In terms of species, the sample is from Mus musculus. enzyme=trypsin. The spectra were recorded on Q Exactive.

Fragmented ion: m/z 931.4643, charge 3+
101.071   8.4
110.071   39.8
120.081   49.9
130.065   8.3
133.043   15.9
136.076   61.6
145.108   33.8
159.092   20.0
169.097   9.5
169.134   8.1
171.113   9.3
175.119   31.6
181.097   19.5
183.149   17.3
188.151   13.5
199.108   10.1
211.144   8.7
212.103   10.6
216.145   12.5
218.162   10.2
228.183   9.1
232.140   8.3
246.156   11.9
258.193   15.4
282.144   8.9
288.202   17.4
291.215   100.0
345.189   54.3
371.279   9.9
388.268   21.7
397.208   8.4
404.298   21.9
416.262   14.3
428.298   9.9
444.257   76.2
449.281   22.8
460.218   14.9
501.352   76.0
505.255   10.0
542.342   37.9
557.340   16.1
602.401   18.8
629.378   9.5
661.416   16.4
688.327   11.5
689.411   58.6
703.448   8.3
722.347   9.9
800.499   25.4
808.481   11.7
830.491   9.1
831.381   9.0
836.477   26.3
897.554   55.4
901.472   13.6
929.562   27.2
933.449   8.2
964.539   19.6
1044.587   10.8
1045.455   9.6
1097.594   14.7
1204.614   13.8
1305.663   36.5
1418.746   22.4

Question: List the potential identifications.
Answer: (+144.10)-LLGNFFQTSMSSDYC(+57.02)PPTTPIK(+144.10)
Match confidence: 0.99

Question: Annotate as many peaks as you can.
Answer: [(291.22, "y(1)"), (404.30, "y(2)"), (501.35, "y(3)"), (602.40, "y(4)"), (703.45, "y(5)"), (800.50, "y(6)"), (897.55, "y(7)"), (449.28, "y(7)^2"), (258.19, "b(1)"), (371.28, "b(2)"), (428.30, "b(3)"), (542.34, "b(4)"), (689.41, "b(5)"), (836.48, "b(6)"), (964.54, "b(7)"), (661.42, "a(5)"), (808.48, "a(6)"), (171.11, "int. LG"), (181.10, "int. PT-H2O"), (183.15, "int. PI-CO"), (199.11, "int. PT"), (211.14, "int. PI"), (397.21, "int. PPTT"), (101.07, "immonium Q"), (120.08, "immonium F"), (133.04, "immonium C(cam)"), (136.08, "immonium Y"), (145.11, "intact tag")]

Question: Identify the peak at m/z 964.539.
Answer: The identity of the m/z 964.539 peak is b(7): the first 7 residues (LLGNFFQ), charge 1+.